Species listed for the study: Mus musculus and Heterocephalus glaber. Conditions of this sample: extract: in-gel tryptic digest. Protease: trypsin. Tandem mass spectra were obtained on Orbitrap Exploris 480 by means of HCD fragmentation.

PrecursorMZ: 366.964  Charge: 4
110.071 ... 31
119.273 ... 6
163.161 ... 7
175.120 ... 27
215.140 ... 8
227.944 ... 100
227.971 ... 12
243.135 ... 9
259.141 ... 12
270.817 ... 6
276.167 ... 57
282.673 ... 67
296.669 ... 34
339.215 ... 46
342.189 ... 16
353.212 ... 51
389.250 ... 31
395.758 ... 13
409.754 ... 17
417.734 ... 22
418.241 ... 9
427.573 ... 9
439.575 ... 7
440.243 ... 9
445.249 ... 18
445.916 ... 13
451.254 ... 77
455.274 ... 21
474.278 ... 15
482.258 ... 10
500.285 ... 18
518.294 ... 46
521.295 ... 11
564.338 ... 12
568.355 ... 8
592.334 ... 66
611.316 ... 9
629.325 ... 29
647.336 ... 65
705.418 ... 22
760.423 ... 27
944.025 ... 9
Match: LANRIHLEELTR
How sure: 99%
Elemental formula: C63H109N21O19
Calculated monoisotopic mass: 1463.8209 Da
Share of listed intensity explained: 57%
Bond coverage: 10 of 11
Neutral mass: 1463.827 Da
Fragment ions: {"y1 +R": 175.120, "y2 +T": 276.167, "y3 +L": 389.250, "y4 +E": 518.294, "y5 +E": 647.336, "y6 +L": 760.423, "y10+++": 427.573, "y11+++ +A": 451.254, "b4": 455.274, "b5 +I": 568.355, "b6 +H": 705.418, "b6++": 353.212, "b7++ +L": 409.754, "b8++ +E": 474.278, "y2-NH3": 259.141, "y4-H2O": 500.285, "y5-H2O": 629.325, "y7-H2O++": 440.243, "int LT": 215.140, "int LE": 243.135, "int ANR": 342.189, "int NRIH": 521.295, "immonium H": 110.071}